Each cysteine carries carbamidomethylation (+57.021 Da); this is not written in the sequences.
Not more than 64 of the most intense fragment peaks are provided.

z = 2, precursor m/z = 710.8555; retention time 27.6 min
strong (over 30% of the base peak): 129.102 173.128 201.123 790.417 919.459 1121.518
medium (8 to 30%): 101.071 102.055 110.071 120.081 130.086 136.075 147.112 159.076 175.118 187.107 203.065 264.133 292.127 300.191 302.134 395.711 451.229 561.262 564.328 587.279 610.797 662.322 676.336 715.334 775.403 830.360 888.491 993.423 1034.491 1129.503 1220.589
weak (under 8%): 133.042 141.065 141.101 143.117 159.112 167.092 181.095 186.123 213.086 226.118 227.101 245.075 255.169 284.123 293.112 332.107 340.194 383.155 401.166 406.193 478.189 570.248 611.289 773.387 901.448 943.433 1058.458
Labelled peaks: E immonium (102.055) | F immonium (120.081) | y1-18 (129.102) | y1-17 (130.086) | y1 (147.112) | internal VS-28 (159.112) | a2 (173.128) | internal VS (187.107) | b2 (201.123) | internal SD (203.065) | internal EP (227.101) | internal DE (245.075) | internal VSD-18 (284.123) | b3 (300.191) | internal VSD (302.134) | internal SDE (332.107) | y6^2 (395.711) | y7-18^2 (451.229) | y9^2 (561.262) | y4 (564.328) | y10^2 (610.797) | y5-17 (676.336) | y6-17 (773.387) | y6 (790.417) | y7-18 (901.448) | y7 (919.459) | y8 (1034.491) | y9 (1121.518) | y10 (1220.589)
Matches:
1) SLVSDEPEFNRK, 99%
Modified residues: none
Calculated monoisotopic mass: 1419.6994 Da
Error: -2.1 ppm
Intensity explained: 64%
Bonds covered: 7 of 11
Source protein: WHEP-TRS domain-containing protein (PTTT1_LOCUS54084, A0A8J9SGU3)
Position in protein: 59-70
Organism: Phaeodactylum tricornutum

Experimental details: In terms of species, the sample is from Phaeodactylum tricornutum. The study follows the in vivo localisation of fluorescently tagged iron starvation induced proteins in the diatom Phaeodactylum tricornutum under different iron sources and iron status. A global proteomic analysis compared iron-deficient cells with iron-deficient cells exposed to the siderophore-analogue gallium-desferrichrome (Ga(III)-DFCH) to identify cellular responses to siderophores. Digest: trypsin. The instrument was Q Exactive Plus.